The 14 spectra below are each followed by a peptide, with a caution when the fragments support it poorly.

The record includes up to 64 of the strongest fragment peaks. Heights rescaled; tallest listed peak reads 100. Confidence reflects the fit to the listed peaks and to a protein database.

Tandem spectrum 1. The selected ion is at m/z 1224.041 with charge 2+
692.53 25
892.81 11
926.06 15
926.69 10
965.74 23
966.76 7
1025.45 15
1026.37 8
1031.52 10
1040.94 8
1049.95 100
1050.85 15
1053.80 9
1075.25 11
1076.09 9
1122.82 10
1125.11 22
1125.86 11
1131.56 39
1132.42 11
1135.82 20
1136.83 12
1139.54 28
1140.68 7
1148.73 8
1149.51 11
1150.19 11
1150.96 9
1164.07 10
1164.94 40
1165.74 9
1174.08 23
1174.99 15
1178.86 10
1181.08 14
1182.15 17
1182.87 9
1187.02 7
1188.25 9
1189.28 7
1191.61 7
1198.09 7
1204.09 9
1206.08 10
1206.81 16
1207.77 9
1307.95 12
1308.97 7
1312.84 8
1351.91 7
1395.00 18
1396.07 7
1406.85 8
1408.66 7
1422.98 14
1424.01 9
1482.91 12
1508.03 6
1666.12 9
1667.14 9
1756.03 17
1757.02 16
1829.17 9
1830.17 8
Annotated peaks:
692.53 y6
965.74 y9
1135.82 y11
1206.81 y12
1307.95 y13
1422.98 y14
1666.12 y16
1829.17 y17
1049.95 y20²⁺
1140.68 b10
1312.84 b12
1482.91 b14
1756.03 b17
1187.02 y22-H2O²⁺
1351.91 b13-H2O
966.76 y9 iso1
1136.83 y11 iso1
1207.77 y12 iso1
1308.97 y13 iso1
1424.01 y14 iso1
1667.14 y16 iso1
1757.02 b17 iso1
1830.17 y17 iso1
Best candidate: GEYPGDYGWDTAGLSADPETFAK (confidence 0.90)
Calculated mass: 2446.0601 Da
Explained intensity: 41%
Measured neutral mass: 2446.067 Da
Termini: one end was not made by the enzyme
Order not fixed by the main ion series: G1-Y3, P4-D6, G8-W9, G13-L14, S15-D17, P18-K23

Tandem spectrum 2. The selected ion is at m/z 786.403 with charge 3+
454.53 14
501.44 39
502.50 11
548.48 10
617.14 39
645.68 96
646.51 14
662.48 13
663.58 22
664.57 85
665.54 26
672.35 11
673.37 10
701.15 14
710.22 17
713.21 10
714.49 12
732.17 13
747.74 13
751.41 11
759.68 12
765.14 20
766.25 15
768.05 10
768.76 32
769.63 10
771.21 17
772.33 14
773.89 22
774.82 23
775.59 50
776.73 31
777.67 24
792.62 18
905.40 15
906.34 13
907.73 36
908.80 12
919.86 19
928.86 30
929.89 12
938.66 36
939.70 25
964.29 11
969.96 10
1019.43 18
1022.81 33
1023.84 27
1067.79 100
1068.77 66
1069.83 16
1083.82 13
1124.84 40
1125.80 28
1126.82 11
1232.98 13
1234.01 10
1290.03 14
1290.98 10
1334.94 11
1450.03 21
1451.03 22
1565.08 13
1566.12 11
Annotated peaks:
501.44 y5
664.57 y6
792.62 y7
907.73 y8
454.53 y8²⁺
1022.81 y9
1232.98 y11
617.14 y11²⁺
1290.03 y12
645.68 y12²⁺
710.22 y13²⁺
905.40 y16²⁺
969.96 y17²⁺
1019.43 y18²⁺
732.17 y19³⁺
548.48 b4
662.48 b5
775.59 b6
938.66 b7
1067.79 b8
1124.84 b9
1334.94 b11
1450.03 b12
1565.08 b13
928.86 b15²⁺
964.29 b16²⁺
919.86 b15-H2O²⁺
502.50 y5 iso1
665.54 y6 iso1
776.73 b6 iso1
908.80 y8 iso1
939.70 b7 iso1
1023.84 y9 iso1
1068.77 b8 iso1
1125.80 b9 iso1
1234.01 y11 iso1
1290.98 y12 iso1
1451.03 b12 iso1
1566.12 b13 iso1
Best candidate: YRVENLYEGPLDDKYAAAIR with an M+1 precursor (confidence 0.85); alternatively YRVEN[+0.9840]LYEGPLDDKYAAAIR (confidence 0.10)
A deamidated peptide is hard to tell from a heavier isotope of the unmodified one.
Calculated mass: 2355.1859 Da
Explained intensity: 74%
Measured neutral mass: 2356.187 Da (M+1 peak)
Order not fixed by the main ion series: P10-L11, A17-R20

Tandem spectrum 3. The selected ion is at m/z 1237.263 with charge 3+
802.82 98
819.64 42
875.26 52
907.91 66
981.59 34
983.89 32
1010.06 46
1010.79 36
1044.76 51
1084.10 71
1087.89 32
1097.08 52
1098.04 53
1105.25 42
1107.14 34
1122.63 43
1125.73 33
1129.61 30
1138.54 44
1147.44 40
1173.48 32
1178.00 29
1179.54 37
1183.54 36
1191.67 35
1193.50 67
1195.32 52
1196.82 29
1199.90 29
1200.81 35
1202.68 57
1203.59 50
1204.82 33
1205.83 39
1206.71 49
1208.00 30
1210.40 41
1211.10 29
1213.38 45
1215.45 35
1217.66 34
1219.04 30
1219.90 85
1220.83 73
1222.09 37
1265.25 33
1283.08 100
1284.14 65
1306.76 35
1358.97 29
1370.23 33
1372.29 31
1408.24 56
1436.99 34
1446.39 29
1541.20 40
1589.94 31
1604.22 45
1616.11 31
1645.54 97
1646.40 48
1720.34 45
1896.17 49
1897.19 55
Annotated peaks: no assignments
Best candidate: unidentified
Measured neutral mass: 3708.767 Da

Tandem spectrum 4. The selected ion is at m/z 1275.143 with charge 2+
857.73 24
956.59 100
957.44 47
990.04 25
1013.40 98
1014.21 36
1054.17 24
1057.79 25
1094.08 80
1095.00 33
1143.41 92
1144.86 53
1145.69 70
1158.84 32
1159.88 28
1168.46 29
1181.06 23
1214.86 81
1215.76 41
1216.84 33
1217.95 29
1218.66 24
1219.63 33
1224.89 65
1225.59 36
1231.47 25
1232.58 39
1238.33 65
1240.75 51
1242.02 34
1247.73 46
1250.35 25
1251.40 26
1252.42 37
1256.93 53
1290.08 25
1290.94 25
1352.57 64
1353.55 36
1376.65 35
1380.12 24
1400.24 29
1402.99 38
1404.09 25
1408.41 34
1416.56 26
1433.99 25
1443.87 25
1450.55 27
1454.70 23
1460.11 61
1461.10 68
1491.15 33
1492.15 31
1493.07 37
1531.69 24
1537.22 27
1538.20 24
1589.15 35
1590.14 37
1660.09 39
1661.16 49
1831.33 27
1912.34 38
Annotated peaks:
857.73 y8
956.59 y9
1057.79 y10
1158.84 y11
1290.08 y12
1402.99 y13
1460.11 y14
1589.15 y15
1660.09 y16
1168.46 y22²⁺
1224.89 y23²⁺
1145.69 b11
957.44 y9 iso1
1159.88 y11 iso1
1290.94 y12 iso1
1404.09 y13 iso1
1461.10 y14 iso1
1590.14 y15 iso1
1661.16 y16 iso1
Best candidate: VINDEFGLAEGLMTTVHATTATQK with an M+2 precursor (confidence 0.75); alternatively another sequence or form (confidence 0.25)
Measured neutral mass: 2548.271 Da (M+2 peak)

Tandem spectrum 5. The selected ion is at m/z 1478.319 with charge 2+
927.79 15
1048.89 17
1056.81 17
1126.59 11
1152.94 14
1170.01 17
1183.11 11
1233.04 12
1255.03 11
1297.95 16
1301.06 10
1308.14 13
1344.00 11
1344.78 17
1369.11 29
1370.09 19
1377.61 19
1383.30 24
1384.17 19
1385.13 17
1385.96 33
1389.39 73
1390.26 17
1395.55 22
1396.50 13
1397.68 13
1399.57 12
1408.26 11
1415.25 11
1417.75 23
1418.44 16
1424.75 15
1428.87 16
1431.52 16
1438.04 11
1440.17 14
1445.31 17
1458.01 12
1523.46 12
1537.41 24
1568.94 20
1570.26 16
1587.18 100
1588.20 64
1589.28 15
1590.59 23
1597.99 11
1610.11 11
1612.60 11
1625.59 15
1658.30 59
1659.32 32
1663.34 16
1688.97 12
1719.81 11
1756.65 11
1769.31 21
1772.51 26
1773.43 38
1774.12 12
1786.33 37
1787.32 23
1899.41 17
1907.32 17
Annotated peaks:
1048.89 y10
1233.04 y12
1587.18 y15
1658.30 y16
1786.33 y17
1899.41 y18
927.79 b8
1056.81 b9
1170.01 b10
1297.95 b11
1369.11 b12
1907.32 b17
1344.00 y13-NH3
1370.09 b12 iso1
1588.20 y15 iso1
1659.32 y16 iso1
1787.32 y17 iso1
Best candidate: LLEPVYLVEIQAPEQALGGIYGVLNQK with an M+1 precursor (confidence 0.30); alternatively another sequence or form (confidence 0.70)
Measured neutral mass: 2954.623 Da (M+1 peak)

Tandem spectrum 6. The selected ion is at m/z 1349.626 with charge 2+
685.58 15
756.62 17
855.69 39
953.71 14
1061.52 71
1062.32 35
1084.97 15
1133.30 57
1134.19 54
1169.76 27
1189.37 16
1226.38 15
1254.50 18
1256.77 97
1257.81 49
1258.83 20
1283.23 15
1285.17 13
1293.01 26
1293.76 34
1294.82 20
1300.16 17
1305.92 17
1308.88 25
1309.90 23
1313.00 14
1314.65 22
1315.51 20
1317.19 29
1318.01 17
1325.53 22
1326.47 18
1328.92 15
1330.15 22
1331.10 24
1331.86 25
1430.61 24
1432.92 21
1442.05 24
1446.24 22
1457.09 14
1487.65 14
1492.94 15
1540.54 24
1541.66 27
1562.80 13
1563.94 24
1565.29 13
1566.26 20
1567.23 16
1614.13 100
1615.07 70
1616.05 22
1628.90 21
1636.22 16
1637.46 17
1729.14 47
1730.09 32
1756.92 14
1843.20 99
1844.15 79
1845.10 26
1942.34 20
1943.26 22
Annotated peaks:
953.71 y7
1169.76 y9
1256.77 y10
1614.13 y13
1729.14 y14
1843.20 y15
1942.34 y16
685.58 b6
756.62 b7
855.69 b8
1084.97 b10
1328.92 b12
1442.05 b13
1257.81 y10 iso1
1615.07 y13 iso1
1730.09 y14 iso1
1844.15 y15 iso1
1943.26 y16 iso1
Best candidate: DDIELVAVNDPFISTDYMAYMFK with an M+1 precursor (confidence 0.65); alternatively another sequence or form (confidence 0.35)
Measured neutral mass: 2697.237 Da (M+1 peak)

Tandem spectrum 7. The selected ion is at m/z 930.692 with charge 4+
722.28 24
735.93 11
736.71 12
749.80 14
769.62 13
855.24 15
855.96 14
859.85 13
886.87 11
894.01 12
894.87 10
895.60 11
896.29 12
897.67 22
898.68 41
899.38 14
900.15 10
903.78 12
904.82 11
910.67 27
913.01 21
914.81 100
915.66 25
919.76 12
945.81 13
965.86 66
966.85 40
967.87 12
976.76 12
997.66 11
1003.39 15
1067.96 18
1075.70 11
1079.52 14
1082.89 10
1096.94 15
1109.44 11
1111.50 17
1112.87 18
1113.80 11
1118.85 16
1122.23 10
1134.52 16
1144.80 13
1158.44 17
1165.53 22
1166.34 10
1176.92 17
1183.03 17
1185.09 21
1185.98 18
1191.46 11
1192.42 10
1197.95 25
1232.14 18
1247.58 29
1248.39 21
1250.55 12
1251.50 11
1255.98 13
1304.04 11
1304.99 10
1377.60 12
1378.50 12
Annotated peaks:
1112.87 y10
1082.89 y19²⁺
1111.50 y20²⁺
1250.55 y22²⁺
898.68 y24³⁺
897.67 b9
895.60 b17²⁺
1118.85 b21²⁺
965.86 y9 or y17²⁺
1113.80 y10 iso1
Best candidate: KPEEIGAGDQ[+0.9840]GHMFGYATDETEELM[+15.9949]PLSHVLATK with an M+1 precursor (confidence 0.60); alternatively another sequence or form (confidence 0.40)
Measured neutral mass: 3718.739 Da (M+1 peak)

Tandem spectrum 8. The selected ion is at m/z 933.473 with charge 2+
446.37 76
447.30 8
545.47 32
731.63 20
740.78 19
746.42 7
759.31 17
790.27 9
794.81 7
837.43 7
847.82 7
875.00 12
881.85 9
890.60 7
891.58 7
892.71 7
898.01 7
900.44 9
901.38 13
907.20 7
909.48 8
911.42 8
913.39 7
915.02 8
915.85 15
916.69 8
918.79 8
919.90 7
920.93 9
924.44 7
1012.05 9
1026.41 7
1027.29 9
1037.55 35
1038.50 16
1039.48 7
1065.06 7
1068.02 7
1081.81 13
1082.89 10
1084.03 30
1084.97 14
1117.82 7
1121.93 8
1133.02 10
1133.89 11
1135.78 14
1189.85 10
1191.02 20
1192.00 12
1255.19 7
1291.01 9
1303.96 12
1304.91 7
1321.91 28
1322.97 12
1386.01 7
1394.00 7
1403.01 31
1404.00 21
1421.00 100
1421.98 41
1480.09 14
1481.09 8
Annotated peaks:
446.37 y4
545.47 y5
731.63 y6
1133.02 y10
1189.85 y11
1291.01 y12
1135.78 b11
1321.91 b12
1421.00 b13
890.60 b9-H2O
1117.82 b11-H2O
1303.96 b12-H2O
1403.01 b13-H2O
447.30 y4 iso1
1322.97 b12 iso1
1404.00 b13-H2O iso1
1421.98 b13 iso1
Best candidate: TVIFDTGSSNLWVPSSR (confidence 0.80); alternatively another sequence or form (confidence 0.20)
Measured neutral mass: 1864.931 Da

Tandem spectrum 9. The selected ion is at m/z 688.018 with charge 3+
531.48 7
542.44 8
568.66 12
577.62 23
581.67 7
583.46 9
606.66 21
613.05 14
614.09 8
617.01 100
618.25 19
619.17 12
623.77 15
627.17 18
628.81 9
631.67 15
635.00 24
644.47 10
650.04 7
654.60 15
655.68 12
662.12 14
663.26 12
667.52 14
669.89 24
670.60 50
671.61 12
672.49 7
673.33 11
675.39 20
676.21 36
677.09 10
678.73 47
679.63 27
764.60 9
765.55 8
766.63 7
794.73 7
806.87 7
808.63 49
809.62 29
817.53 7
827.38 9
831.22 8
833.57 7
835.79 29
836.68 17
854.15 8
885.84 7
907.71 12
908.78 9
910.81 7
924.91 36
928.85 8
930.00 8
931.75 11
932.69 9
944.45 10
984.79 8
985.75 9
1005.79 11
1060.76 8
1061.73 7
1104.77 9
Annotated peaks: no assignments
Best candidate: no confident match
Measured neutral mass: 2061.032 Da

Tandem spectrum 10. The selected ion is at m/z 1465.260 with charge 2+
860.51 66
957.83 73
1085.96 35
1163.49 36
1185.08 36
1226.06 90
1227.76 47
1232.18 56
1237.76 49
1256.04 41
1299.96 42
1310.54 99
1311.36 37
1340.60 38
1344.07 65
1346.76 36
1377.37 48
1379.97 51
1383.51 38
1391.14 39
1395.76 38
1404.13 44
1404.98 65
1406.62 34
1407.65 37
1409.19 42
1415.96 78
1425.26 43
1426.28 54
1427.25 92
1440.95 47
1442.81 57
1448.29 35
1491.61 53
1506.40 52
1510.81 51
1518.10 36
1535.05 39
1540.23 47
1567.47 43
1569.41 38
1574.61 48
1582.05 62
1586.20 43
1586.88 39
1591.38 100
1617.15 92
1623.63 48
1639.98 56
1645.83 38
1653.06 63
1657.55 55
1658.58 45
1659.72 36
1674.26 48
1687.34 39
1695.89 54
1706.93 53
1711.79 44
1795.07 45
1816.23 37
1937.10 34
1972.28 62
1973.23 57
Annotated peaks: no assignments
Best candidate: no confident match
Measured neutral mass: 2928.505 Da

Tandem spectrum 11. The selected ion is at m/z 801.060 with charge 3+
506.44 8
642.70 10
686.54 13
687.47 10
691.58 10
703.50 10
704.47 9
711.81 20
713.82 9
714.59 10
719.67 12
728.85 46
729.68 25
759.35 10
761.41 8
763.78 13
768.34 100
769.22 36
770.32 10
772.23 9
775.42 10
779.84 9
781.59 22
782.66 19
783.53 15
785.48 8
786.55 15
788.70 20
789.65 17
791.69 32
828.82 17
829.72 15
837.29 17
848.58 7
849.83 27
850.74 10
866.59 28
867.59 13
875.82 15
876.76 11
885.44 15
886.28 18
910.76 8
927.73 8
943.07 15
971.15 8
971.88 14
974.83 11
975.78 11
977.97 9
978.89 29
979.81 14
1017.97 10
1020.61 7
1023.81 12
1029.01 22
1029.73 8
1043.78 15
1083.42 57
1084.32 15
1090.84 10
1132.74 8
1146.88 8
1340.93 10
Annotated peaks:
728.85 y7
875.82 y8
974.83 y9
1146.88 y11
642.70 y12²⁺
1340.93 y13
719.67 y14²⁺
768.34 y15²⁺
849.83 y16²⁺
971.15 y18²⁺
703.50 b6
866.59 b7
763.78 b14²⁺
837.29 b15²⁺
848.58 b7-H2O
729.68 y7 iso1
867.59 b7 iso1
Best candidate: TDKDGWYPPGHGDVFPALVNSK with an M+1 precursor (confidence 0.70); alternatively TDKDGWYPPGHGDVFPALVN[+0.9840]SK (confidence 0.30)
A deamidated peptide is hard to tell from a heavier isotope of the unmodified one.
Measured neutral mass: 2400.158 Da (M+1 peak)

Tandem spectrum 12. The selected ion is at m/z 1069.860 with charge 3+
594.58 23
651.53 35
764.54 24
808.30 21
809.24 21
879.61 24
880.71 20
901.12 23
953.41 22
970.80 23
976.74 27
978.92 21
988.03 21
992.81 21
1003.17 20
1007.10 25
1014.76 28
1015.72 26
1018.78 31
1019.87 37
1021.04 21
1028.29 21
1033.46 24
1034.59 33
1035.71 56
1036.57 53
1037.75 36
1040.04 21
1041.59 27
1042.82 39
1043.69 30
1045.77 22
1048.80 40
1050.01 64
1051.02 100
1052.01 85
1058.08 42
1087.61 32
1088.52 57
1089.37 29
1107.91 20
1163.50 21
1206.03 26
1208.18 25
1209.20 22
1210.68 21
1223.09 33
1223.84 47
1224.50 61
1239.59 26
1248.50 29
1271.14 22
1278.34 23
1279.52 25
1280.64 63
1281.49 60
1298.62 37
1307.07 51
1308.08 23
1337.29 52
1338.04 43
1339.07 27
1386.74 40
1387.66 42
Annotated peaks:
651.53 y6
764.54 y7
879.61 y8
808.30 b7
1035.71 b9
1107.91 b20²⁺
1278.34 b23²⁺
1307.07 y24²⁺ or b24²⁺
Best candidate: MVLSYVDNLPTGNEEGLFYALDLGGTNFR with an M+2 precursor (confidence 0.65); alternatively another sequence or form (confidence 0.35)
Measured neutral mass: 3206.558 Da (M+2 peak)

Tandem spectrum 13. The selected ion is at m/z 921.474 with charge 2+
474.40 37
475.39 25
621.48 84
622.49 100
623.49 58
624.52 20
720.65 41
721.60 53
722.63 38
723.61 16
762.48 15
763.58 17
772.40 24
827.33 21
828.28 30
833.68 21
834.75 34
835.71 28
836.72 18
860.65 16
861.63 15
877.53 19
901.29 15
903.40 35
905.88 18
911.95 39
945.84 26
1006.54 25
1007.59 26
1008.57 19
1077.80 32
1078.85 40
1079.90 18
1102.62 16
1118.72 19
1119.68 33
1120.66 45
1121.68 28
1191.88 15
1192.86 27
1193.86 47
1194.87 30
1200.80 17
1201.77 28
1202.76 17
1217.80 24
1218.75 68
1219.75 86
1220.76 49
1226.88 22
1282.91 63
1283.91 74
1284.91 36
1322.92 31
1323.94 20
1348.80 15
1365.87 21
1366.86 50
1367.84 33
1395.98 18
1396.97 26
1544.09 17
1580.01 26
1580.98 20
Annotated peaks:
860.65 y7
1282.91 y11
828.28 y14²⁺
Best candidate: SPIFLGSYDDVEEIKK with an M+2 precursor (confidence 0.45); alternatively another sequence or form (confidence 0.55)
Measured neutral mass: 1840.933 Da (M+2 peak)

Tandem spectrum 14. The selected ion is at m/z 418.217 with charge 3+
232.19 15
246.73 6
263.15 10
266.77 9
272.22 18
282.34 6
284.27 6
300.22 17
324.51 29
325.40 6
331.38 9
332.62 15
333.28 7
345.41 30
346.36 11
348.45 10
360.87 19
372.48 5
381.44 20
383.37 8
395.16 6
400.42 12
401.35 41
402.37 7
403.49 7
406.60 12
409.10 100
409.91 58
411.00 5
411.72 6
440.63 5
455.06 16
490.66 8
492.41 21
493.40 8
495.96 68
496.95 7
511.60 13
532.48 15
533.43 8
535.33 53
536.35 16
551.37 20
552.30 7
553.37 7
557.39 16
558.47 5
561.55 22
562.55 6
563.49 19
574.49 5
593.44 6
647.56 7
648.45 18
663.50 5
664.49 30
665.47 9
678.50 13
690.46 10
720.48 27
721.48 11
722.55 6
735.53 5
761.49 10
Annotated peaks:
232.19 y2
345.41 y3
492.41 y4
563.49 y5
282.34 y5²⁺
690.46 b6
761.49 b7
381.44 b7²⁺
455.06 b8²⁺
511.60 b9²⁺
561.55 y10²⁺ or b5
493.40 y4 iso1
Best candidate: MKETAEAFLGR (confidence 0.98)
Calculated mass: 1251.6282 Da
Explained intensity: 19%
Measured neutral mass: 1251.629 Da
Order not fixed by the main ion series: M1-E6, G10-R11

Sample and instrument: The sample comes from Selaginella moellendorffii. The proteins had been digested by trypsin. The instrument used was Orbitrap Fusion Lumos. MS2 resolution: low (0.5 m/z tolerance).